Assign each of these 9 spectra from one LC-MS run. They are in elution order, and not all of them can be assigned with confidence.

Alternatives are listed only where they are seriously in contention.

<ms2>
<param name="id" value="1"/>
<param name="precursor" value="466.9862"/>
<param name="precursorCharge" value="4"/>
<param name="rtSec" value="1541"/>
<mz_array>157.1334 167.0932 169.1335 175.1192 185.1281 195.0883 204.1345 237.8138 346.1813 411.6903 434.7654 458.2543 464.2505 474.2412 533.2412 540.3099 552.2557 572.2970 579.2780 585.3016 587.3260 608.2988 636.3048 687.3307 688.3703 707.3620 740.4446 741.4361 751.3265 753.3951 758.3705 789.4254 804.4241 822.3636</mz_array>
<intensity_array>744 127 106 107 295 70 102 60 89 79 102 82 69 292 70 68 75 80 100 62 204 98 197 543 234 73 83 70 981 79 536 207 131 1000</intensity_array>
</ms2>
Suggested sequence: unidentified

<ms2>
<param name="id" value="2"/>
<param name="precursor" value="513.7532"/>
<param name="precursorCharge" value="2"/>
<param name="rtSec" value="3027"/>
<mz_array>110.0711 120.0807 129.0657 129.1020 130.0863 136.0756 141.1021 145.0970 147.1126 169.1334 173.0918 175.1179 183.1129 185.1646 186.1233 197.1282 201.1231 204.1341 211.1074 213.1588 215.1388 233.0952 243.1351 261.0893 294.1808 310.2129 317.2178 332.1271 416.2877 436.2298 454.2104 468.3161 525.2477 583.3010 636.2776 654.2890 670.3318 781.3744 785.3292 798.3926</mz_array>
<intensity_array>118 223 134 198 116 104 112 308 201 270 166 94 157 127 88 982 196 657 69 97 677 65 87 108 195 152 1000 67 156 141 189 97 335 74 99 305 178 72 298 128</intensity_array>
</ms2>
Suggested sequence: EVQSFGGFR
Confidence: 0.90
Peak annotations:
m/z 120.08: immonium F
m/z 201.12: a2+
m/z 670.33: y6+
m/z 436.23: y4+
m/z 798.39: y7+
m/z 175.12: y1+
m/z 583.30: y5+
m/z 781.37: y7-NH3+
m/z 211.11: b2-H2O+
Likely also present: EIMEAC[Carbamidomethyl]FK [z=2] - y1+ 147.11, b2+ 243.14, y2+ 294.18, y3+ 454.21, y4+ 525.25, y5+ 654.29, y6+ 785.33

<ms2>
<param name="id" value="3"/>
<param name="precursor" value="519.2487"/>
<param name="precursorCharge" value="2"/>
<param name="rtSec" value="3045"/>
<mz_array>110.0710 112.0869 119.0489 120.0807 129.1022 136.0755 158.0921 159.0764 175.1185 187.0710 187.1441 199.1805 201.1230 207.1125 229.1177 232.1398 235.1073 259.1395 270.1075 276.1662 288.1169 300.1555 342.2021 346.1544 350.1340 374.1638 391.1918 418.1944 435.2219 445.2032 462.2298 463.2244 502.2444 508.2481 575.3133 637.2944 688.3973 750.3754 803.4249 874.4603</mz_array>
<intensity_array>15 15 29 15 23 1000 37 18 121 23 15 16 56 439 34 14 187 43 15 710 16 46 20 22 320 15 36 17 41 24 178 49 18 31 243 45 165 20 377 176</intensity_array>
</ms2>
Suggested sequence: ADTLEAFDR
Confidence: 0.85
Peak annotations:
m/z 175.12: y1+
m/z 637.29: y5+
m/z 158.09: y1-NH3+
m/z 508.25: y4+
m/z 187.07: b2+
m/z 750.38: y6+
m/z 159.08: a2+
m/z 288.12: b3+
m/z 120.08: immonium F
m/z 112.09: immonium R-NH3
m/z 270.11: b3-H2O+
Likely also present: YADLIADTR [z=2] - b2+ 235.11, y2+ 276.17, b3+ 350.13, y3+ 391.19, y4+ 462.23, y5+ 575.31, y6+ 688.40, y7+ 803.42, y8+ 874.46

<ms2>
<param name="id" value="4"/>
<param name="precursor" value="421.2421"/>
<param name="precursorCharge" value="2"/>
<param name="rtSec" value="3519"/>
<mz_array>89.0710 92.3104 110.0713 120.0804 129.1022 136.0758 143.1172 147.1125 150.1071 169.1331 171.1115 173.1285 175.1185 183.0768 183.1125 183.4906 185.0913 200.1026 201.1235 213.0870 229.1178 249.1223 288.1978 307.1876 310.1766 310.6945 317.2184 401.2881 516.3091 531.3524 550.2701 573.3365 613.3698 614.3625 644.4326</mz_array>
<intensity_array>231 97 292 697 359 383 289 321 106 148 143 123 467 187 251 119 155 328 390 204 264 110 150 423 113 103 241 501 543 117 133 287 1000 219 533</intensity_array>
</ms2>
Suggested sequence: IDPDLLR
Confidence: 0.85
Peak annotations:
m/z 613.37: y5+
m/z 516.31: y4+
m/z 401.29: y3+
m/z 175.12: y1+
m/z 307.19: y5++
m/z 201.12: a2+
m/z 229.12: b2+
m/z 288.20: y2+

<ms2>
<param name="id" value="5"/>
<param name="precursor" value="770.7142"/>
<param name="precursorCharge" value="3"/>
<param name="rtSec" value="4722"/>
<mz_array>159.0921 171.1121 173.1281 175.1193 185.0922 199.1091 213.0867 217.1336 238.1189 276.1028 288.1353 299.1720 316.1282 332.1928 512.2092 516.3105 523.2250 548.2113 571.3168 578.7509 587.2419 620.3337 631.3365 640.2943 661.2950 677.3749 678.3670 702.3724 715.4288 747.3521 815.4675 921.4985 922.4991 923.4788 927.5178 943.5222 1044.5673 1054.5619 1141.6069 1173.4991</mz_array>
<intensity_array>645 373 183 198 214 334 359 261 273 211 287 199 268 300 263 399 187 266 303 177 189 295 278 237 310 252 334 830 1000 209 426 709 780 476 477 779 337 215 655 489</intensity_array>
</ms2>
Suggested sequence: M[Oxidation]QSGQIPTPDPGSAPDPGVTLTK
Confidence: 0.90
Peak annotations:
m/z 715.43: y7+
m/z 927.52: y9+
m/z 661.30: b6+
m/z 620.33: y13++
m/z 548.21: b5+
m/z 276.10: b2+

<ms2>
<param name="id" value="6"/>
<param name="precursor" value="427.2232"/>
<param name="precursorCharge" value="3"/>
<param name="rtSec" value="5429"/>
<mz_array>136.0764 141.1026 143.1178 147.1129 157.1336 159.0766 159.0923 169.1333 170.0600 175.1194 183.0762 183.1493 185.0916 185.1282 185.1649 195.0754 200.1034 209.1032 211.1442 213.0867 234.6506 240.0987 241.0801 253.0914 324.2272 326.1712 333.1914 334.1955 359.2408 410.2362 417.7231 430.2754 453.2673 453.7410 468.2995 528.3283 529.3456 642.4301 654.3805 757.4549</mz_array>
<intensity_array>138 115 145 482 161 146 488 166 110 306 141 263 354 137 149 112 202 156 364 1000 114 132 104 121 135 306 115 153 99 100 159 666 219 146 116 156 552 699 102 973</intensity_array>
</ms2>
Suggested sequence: no reliable match

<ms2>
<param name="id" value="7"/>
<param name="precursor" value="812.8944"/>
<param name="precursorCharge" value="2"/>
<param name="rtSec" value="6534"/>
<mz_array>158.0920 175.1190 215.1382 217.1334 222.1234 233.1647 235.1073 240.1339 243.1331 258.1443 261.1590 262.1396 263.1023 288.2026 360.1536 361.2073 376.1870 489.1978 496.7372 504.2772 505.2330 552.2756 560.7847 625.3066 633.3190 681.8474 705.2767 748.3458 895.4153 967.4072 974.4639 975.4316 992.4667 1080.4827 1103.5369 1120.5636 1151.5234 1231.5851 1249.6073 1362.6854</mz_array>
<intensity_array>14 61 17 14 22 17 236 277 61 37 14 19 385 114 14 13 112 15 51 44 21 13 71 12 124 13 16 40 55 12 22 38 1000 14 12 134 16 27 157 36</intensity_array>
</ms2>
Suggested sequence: no reliable match

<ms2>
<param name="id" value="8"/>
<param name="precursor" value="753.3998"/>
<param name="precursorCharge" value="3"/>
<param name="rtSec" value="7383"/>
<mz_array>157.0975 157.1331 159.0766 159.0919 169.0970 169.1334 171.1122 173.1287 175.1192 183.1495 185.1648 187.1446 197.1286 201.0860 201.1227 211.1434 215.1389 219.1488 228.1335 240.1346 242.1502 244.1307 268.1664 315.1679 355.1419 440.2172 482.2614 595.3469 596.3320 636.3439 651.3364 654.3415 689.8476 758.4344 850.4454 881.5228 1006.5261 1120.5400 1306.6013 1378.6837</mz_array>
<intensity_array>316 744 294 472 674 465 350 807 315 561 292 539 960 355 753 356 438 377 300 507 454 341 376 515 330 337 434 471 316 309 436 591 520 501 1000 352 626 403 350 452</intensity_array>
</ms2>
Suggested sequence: LTAPAAELLPGMSGVAQFQQTK
Confidence: 0.90
Peak annotations:
m/z 850.45: y7+
m/z 197.13: b2-H2O+
m/z 1006.53: y9+
m/z 654.34: b7+
m/z 187.14: a2+
m/z 689.85: y13++
m/z 315.17: internal SGVA
m/z 240.13: internal APA
m/z 595.35: internal PAAELL
m/z 1378.68: y13+
m/z 215.14: b2+
m/z 651.34: y5+
m/z 482.26: internal PAAEL
m/z 268.17: b3-H2O+
m/z 244.13: y4-NH3++
m/z 636.34: b7-H2O+
m/z 228.13: internal GVA

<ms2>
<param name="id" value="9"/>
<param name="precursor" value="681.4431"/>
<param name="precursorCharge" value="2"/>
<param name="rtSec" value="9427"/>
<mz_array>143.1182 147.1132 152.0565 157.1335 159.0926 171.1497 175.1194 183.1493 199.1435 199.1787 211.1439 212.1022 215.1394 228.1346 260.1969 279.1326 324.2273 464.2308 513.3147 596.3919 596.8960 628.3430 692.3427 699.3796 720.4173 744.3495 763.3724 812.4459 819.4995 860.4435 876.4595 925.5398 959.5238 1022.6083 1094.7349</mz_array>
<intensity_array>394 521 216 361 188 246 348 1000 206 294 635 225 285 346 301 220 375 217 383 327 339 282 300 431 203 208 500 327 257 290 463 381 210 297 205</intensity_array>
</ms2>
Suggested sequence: GIPPLILDAVLIK
Confidence: 0.65
Peak annotations:
m/z 147.11: y1+
m/z 143.12: a2+
m/z 596.90: y11++ isotope
m/z 596.39: y11++
m/z 260.20: y2+
m/z 819.50: b8+
m/z 1094.73: y10+

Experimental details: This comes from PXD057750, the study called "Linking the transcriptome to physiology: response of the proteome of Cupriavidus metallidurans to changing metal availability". Sample origin: Cupriavidus metallidurans CH34. Experimental condition: medium: Tris-buffered mineral salt medium with sodium gluconate. The proteins underwent trypsin digestion. These are HCD spectra acquired on Orbitrap Exploris 480.